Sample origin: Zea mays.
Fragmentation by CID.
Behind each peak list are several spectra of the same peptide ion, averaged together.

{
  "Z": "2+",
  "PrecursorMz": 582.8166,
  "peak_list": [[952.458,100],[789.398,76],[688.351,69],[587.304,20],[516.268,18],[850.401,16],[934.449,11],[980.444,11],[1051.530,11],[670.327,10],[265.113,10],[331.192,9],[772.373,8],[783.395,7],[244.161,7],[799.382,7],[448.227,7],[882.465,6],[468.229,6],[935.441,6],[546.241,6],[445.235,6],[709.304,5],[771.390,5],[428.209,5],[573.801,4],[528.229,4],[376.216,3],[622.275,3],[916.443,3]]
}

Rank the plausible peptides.
LVYTTAANSPK
Posterior probability: 99%
Alternatives: none

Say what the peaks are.
952.458 [y9]; 789.398 [y8]; 688.351 [y7]; 587.304 [y6]; 516.268 [y5]; 934.449 [y9-H2O]; 1051.530 [y10]; 265.113 [YT internal]; 331.192 [y3]; 772.373 [y8-NH3]; 244.161 [y2]; 935.441 [y9-H2O iso1]; 445.235 [y4]; 771.390 [y8-H2O]; 428.209 [y4-NH3]; 573.801 [precursor-H2O(2+)]; 376.216 [b3]